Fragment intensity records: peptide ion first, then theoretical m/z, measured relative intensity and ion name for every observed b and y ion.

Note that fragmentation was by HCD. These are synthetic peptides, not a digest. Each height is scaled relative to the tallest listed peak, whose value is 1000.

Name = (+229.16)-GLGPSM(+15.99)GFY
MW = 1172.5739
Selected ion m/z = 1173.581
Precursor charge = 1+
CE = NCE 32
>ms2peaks
287.192/450 [b1+] 329.150/40 [y2+] 386.171/20 [y3+] 400.276/900 [b2+] 457.297/1000 [b3+]
533.206/20 [y4+] 554.350/80 [b4+] 620.238/20 [y5+] 641.382/840 [b5+] 717.291/80 [y6+]
774.313/70 [y7+] 788.417/140 [b6+] 845.439/140 [b7+] 887.397/30 [y8+] 992.507/150 [b8+]

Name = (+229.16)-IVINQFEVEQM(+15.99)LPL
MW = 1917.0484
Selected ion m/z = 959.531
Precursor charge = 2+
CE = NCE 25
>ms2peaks
229.155/1000 [y2+] 342.239/123 [y3+] 343.254/31 [b1+] 442.323/31 [b2+] 489.274/15 [y4+]
555.407/77 [b3+] 669.450/31 [b4+] 797.508/92 [b5+] 944.577/108 [b6+] 1073.619/231 [b7+]
1172.688/277 [b8+] 1301.730/169 [b9+] 1429.789/77 [b10+] 1576.824/92 [b11+] 1689.908/169 [b12+]

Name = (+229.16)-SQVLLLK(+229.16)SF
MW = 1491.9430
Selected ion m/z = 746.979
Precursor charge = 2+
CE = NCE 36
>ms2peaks
166.086/30 [y1+] 317.202/260 [b1+] 445.261/540 [b2+] 544.329/700 [b3+] 610.376/470 [y3+]
620.923/520 [b7++] 657.413/950 [b4+] 664.439/160 [b8++] 723.460/470 [y4+] 770.497/1000 [b5+]
836.544/470 [y5+] 883.581/540 [b6+] 949.628/440 [y6+] 1048.697/220 [y7+] 1176.755/160 [y8+]

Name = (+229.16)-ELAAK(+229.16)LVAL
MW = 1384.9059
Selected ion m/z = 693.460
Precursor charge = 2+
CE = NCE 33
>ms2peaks
359.213/150 [b1+] 472.297/90 [b2+] 486.318/170 [b5++] 542.860/430 [b6++] 592.394/1000 [b7++]
614.371/50 [b4+] 627.913/590 [b8++] 772.549/40 [y5+] 843.586/50 [y6+] 914.624/70 [y7+]
1027.708/90 [y8+]

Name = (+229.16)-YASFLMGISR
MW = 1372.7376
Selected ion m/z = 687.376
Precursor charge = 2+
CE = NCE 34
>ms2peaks
175.119/1000 [y1+] 262.151/180 [y2+] 375.235/50 [y3+] 393.234/910 [b1+] 432.257/200 [y4+]
464.271/500 [b2+] 551.303/310 [b3+] 563.297/160 [y5+] 676.381/160 [y6+] 698.371/640 [b4+]
811.455/690 [b5+] 823.449/130 [y7+] 910.482/320 [y8+] 942.496/260 [b6+] 981.519/510 [y9+]
999.517/540 [b7+] 1112.601/140 [b8+] 1199.633/150 [b9+]

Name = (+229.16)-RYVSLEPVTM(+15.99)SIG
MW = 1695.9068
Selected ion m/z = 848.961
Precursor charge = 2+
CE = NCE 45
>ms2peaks
189.123/30 [y2+] 386.271/230 [b1+] 489.285/650 [b6++] 537.811/1000 [b7++] 549.335/60 [b2+]
587.345/110 [b8++] 637.869/30 [b9++] 648.403/50 [b3+] 735.435/170 [b4+] 848.519/160 [b5+]
977.562/470 [b6+] 1074.615/40 [b7+] 1173.683/40 [b8+]

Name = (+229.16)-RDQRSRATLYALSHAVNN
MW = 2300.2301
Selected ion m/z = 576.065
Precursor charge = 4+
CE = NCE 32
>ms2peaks
133.061/950 [y1+] 247.104/600 [y2+] 346.172/100 [y3+] 417.209/50 [y4+] 501.298/900 [b2+]
514.799/500 [b6++] 516.625/50 [b11+++] 554.320/200 [b12+++] 558.301/100 [y15+++] 583.330/1000 [b13+++]
600.987/450 [y16+++] 629.017/750 [b14+++] 629.357/850 [b3+] 652.696/850 [b15+++] 657.384/150 [b9++]
685.719/350 [b16+++] 723.733/150 [b17+++] 874.492/100 [b13++]

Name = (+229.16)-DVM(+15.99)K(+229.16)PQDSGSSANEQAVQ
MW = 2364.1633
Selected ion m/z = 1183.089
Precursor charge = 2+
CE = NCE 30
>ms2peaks
147.076/80 [y1+] 246.145/60 [y2+] 317.182/20 [y3+] 345.197/160 [b1+] 444.266/50 [b2+]
445.241/50 [y4+] 574.283/10 [y5+] 591.301/40 [b3+] 688.326/20 [y6+] 716.879/20 [b9++]
760.395/30 [b10++] 803.911/40 [b11++] 839.430/70 [b12++] 846.395/10 [y8+] 896.451/130 [b13++]
948.559/160 [b4+] 960.972/280 [b14++] 961.460/170 [y16++] 990.449/20 [y10+] 1010.994/100 [y17++]
1025.002/620 [b15++] 1060.520/1000 [b16++] 1077.481/90 [y11+] 1110.054/900 [b17++] 1288.697/140 [b7+]
1375.729/20 [b8+] 1417.619/50 [y14+] 1519.783/10 [b10+] 1677.852/20 [b12+] 1921.912/10 [y16+]

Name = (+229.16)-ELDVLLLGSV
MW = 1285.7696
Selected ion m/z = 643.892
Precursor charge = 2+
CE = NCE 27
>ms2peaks
118.086/70 [y1+] 205.118/260 [y2+] 262.140/100 [y3+] 359.213/10 [b1+] 375.224/130 [y4+]
472.297/20 [b2+] 488.308/40 [y5+] 587.324/70 [b3+] 601.392/20 [y6+] 686.392/300 [b4+]
799.476/970 [b5+] 815.487/20 [y8+] 912.560/1000 [b6+] 928.571/20 [y9+] 1025.644/210 [b7+]
1082.666/110 [b8+]